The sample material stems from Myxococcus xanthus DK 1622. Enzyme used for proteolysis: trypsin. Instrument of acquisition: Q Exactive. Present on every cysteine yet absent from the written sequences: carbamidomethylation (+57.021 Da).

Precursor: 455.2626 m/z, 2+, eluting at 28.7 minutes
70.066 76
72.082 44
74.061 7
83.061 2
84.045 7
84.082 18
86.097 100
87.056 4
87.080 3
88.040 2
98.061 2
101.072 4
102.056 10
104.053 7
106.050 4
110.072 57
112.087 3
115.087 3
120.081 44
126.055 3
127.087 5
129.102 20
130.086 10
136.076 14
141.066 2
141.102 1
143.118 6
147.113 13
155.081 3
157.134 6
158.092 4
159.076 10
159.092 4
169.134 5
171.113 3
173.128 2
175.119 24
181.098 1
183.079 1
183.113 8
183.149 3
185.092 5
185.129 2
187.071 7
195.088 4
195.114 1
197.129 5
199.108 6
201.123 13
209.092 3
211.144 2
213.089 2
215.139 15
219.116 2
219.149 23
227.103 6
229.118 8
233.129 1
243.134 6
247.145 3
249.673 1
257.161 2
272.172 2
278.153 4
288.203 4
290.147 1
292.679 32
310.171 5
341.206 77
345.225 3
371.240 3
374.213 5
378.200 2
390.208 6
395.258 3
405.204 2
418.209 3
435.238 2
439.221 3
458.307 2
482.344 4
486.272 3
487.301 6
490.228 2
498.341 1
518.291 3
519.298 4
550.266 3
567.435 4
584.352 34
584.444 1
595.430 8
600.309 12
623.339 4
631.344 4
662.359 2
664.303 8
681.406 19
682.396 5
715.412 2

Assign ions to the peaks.
175.119 (y1 +R), 374.213 (y3 +AQ), 487.301 (y4 +L), 584.352 (y5 +P), 292.679 (y5 2+), 681.406 (y6 +P), 341.206 (y6 2+), 229.118 (b2 +LD), 158.092 (y1-NH3), 390.208 (y7-NH3 2+), 201.123 (a2), 157.134 (internal-LA-CO), 183.149 (internal-PL-CO), 185.092 (internal-DP-CO), 185.129 (internal-LA), 195.114 (internal-PP), 211.144 (internal-PL), 213.089 (internal-DP), 70.066 (immonium P), 84.045 (immonium Q-NH3), 86.097 (immonium L/I), 88.040 (immonium D), 101.072 (immonium Q), 112.087 (immonium R-NH3)

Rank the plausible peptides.
LDPPLAQR - 95%
Probably mixed in: RVILLHGPVGSSK/3 at m/z 454.95, with 147.113 (y1), 378.200 (y4), 482.344 (b4), 595.430 (b5), 631.344 (y7)